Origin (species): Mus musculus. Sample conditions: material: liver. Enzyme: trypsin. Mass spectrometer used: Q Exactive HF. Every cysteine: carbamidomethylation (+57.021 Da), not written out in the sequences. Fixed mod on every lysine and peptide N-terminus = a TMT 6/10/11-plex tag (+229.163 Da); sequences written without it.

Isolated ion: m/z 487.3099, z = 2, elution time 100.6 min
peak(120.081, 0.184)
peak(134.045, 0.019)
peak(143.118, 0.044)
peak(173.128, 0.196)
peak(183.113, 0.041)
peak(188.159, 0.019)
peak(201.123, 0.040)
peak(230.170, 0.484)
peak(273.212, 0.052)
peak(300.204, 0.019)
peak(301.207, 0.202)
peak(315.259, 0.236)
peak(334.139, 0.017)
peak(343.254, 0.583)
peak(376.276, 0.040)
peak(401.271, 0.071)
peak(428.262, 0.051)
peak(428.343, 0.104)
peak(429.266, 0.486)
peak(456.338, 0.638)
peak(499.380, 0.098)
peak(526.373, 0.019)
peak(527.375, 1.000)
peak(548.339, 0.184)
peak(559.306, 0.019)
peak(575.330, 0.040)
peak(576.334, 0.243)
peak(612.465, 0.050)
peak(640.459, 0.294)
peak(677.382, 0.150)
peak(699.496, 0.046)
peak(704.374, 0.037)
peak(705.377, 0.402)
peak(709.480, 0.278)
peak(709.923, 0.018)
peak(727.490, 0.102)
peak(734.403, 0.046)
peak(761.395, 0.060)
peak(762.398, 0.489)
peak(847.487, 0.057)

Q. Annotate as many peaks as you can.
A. 134.045: y1; 173.128: int LS-CO; 183.113: int LS-H2O; 201.123: int LS; 230.170: intact tag; 315.259: a1; 343.254: b1; 428.343: a2; 456.338: b2; 499.380: a3; 527.375: b3; 612.465: a4; 640.459: b4; 699.496: a5; 709.480: b5-H2O; 727.490: b5

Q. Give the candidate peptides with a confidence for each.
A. LIALSID (confidence 98%)

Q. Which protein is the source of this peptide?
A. Peroxiredoxin-6 (Prdx6, O08709), residues 68 to 74; it is shared, with other genes numbering 1.

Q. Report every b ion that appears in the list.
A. b1, b2, b3, b4 and b5.

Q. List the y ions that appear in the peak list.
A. y1.

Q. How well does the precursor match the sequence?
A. theoretical_mz=487.3102; error=-0.6 ppm.